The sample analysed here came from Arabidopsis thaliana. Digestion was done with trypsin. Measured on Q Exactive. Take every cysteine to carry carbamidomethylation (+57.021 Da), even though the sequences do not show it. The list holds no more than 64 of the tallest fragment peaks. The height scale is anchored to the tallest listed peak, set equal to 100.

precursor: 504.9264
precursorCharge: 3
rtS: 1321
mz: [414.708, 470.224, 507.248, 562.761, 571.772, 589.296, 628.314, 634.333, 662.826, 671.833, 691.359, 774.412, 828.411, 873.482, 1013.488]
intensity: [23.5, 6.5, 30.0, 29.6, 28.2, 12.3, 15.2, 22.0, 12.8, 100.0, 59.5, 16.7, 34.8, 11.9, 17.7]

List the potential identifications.
AVSLQ(deam)GQHGPFQSR - secure

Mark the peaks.
y(5) at 634.333; y(6) at 691.359; y(7) at 828.411; y(7)++ at 414.708; y(9) at 1013.488; y(9)++ at 507.248; y(10)++ at 571.772; y(11)++ at 628.314; y(12)++ at 671.833; y(8)-NH3++ at 470.224; y(10)-H2O++ at 562.761; y(12)-H2O++ at 662.826

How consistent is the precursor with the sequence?
Expected m/z 504.9233; deviation +6.1 ppm.

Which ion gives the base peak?
m/z 671.833 is due to y(12)++, that is, the last 12 residues (SLQGQHGPFQSR), charge 2+.

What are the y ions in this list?
y5, y6, y7, y9, y10, y11 and y12.

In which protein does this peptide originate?
2S seed storage protein 2 (AT2S2, P15458), residues 124 to 137 (other genes whose proteins hold it: 2).